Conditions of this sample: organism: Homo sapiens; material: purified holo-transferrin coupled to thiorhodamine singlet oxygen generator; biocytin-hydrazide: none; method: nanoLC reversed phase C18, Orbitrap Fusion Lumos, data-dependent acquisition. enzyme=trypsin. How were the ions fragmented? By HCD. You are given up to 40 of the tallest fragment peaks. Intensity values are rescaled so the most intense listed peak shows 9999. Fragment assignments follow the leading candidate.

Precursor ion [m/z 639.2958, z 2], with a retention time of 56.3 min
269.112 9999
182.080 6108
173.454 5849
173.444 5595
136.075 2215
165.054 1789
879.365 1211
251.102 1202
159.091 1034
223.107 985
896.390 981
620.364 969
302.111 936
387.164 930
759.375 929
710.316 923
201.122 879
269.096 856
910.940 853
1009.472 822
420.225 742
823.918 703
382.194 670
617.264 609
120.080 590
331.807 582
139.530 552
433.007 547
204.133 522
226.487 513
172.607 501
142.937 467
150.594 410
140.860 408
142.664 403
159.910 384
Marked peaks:
182.080 y1
269.112 y2
382.194 y3
710.316 b6
896.390 b7
1009.472 b8
251.102 y2-H2O
879.365 b7-NH3
201.122 internal-IS
302.111 internal-DW
120.080 F immonium
136.075 Y immonium
159.091 W immonium
Proposed peptide: VANYFDWISY
Probability correct: 0.80
Neutral mass: 1276.577 Da